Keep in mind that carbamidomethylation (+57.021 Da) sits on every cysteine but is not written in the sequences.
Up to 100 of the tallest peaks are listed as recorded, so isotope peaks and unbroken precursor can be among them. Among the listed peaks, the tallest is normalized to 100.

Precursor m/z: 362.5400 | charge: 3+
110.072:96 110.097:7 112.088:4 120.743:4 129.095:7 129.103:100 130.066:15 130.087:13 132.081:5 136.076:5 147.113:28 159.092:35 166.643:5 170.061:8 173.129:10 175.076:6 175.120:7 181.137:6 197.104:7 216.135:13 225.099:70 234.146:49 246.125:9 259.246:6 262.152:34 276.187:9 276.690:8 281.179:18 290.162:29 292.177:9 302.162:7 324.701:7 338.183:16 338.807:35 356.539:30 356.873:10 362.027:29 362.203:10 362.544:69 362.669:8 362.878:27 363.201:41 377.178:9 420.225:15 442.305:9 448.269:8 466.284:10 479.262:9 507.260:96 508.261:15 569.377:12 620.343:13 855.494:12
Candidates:
#1 HSLKLSWSK	90%
Modified residues: none; Elemental formula: C50H80N14O13; Calculated mass: 1084.6029 Da; Precursor mass error: -4.4 ppm; Explained intensity: 67%; Cleavages seen: 7 of 8; Organism: Homo sapiens; Measured neutral mass: 1084.598 Da; Residues whose order the peaks leave open: H1-S2
Ions assigned:
y1	147.11
y2	234.15
y3	420.23
y4	507.26
y5	620.34
b2	225.10
b3	338.18
y1-H2O	129.10
y1-NH3	130.09
y2-H2O	216.14
y5-NH3++	302.16
b4-H2O	448.27
b5-H2O++	281.18
a2	197.10
parent-H2O+++	356.54
parent+++	362.54
int. SLKL	442.31
Imm-H	110.07
Imm-W	159.09
parent-H2O+++ M+1	356.87
parent+++ M+1	362.88
y4 M+1	508.26

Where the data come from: The material is from Homo sapiens. The proteins had been digested by trypsin. How were the ions fragmented? By HCD.